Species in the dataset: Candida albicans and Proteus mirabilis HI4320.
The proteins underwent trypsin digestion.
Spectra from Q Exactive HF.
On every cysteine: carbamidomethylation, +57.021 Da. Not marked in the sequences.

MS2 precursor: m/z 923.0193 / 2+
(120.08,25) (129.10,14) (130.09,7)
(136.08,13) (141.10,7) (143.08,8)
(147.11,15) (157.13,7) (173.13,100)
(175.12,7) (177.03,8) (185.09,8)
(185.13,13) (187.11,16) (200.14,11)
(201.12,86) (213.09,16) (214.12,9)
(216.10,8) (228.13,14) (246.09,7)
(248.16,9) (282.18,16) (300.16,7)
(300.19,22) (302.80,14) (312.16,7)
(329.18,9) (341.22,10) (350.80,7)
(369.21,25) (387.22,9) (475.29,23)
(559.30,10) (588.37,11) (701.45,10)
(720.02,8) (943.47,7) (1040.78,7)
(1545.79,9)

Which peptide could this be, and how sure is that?
SIVSISNDLTNLLNITK, probability 99%

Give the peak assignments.
y1 at 147.11, y2 at 248.16, y4 at 475.29, y5 at 588.37, y6 at 701.45, b2 at 201.12, b3 at 300.19, b4 at 387.22, y1-H2O at 129.10, y1-NH3 at 130.09, b3-H2O at 282.18, b4-H2O at 369.21, a2 at 173.13, internal VS at 187.11, internal NL-CO at 200.14, internal TN at 216.10, internal NL at 228.13, internal LTN at 329.18, internal NLL at 341.22

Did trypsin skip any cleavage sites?
No.

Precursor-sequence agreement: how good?
The m/z calculates to 923.0200, so the error is -0.8 ppm.